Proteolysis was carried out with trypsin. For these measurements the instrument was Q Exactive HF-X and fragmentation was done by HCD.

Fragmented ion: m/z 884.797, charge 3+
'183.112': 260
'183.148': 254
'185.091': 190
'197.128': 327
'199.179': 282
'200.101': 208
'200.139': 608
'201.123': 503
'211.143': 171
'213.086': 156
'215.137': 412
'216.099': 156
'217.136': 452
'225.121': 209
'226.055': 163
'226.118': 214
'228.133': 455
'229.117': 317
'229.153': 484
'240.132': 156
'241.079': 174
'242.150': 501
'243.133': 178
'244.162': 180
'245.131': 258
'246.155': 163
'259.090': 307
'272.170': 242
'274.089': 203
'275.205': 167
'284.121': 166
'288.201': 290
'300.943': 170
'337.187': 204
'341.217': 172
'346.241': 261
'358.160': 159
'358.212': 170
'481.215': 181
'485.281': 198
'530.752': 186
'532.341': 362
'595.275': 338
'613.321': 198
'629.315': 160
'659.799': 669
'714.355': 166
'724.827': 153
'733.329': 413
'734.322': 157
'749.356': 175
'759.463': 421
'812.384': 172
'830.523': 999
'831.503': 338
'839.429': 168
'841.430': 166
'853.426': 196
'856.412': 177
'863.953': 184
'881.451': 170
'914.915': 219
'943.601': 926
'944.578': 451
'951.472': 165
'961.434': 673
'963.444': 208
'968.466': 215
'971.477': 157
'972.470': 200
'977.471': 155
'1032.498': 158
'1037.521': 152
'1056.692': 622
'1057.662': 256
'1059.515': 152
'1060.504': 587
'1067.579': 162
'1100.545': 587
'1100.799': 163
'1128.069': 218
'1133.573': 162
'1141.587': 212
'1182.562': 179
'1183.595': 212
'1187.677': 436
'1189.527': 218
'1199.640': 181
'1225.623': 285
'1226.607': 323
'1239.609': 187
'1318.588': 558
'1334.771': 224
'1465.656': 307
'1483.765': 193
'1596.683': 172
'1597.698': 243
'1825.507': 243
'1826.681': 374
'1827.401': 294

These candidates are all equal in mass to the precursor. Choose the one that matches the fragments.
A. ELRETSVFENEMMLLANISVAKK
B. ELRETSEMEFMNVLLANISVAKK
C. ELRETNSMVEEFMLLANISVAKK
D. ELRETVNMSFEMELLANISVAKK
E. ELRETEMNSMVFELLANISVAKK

C, i.e. ELRETNSMVEEFMLLANISVAKK.

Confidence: firm, 99%
Marked peaks: 215.137 a2, 225.121 b2-18, 243.133 b2, 275.205 y2, 346.241 y3, 358.160 internal VEE, 358.212 internal MLL, 481.215 b8^2+, 530.752 b9^2+, 532.341 y5, 595.275 b10^2+, 629.315 b5, 659.799 b11^2+, 724.827 b12-17^2+, 733.329 b12^2+, 759.463 y7, 812.384 b7-18, 943.601 y9, 961.434 b8, 1056.692 y10, 1060.504 b9, 1189.527 b10, 1318.588 b11, 1334.771 y12, 1465.656 b12, 1596.683 b13, 1597.698 b13 M+1